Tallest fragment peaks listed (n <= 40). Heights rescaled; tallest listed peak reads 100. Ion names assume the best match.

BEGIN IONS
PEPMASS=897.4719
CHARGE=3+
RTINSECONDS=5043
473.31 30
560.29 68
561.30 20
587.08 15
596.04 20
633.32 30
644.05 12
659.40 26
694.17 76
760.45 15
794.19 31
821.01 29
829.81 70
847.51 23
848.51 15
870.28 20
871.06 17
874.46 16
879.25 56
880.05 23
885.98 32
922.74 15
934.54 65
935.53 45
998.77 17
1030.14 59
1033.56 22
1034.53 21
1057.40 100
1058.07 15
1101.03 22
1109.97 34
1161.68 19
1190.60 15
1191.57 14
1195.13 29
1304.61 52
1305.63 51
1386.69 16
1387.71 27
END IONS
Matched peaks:
* 473.31 = y4+
* 560.29 = y5+
* 760.45 = y7+
* 847.51 = y8+
* 934.54 = y9+
* 1033.56 = y10+
* 1161.68 = y12+
* 1386.69 = y14+
* 694.17 = y14++
* 874.46 = b7+
* 1190.60 = b10+
* 596.04 = b10++
* 1304.61 = b11+
* 794.19 = b14++
* 829.81 = b15++
* 879.25 = b16++
* 922.74 = b17++
* 1109.97 = b21++
* 659.40 = y6+ or b5+
* 1101.03 = b21-H2O++ or b21-NH3++
* 561.30 = y5+ M+1
* 848.51 = y8+ M+1
* 935.53 = y9+ M+1
* 1305.63 = b11+ M+1
Best candidate: (tmt)-SLSAANTSQTNPQGAVSSTVSGLQR
Confidence: 0.90
Formula: C107[13C]4H189N34[15N]O42
Precursor mass error: +3.9 ppm
Explained intensity: 64%
Measured neutral mass: 2689.394 Da
Specificity: one end was not made by the enzyme

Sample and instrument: Sample from Homo sapiens. Peptides were generated by digestion with trypsin. For these measurements the instrument was Orbitrap Fusion Lumos and fragmentation was done by CID. The fragment scans are low resolution (about ±0.5 m/z).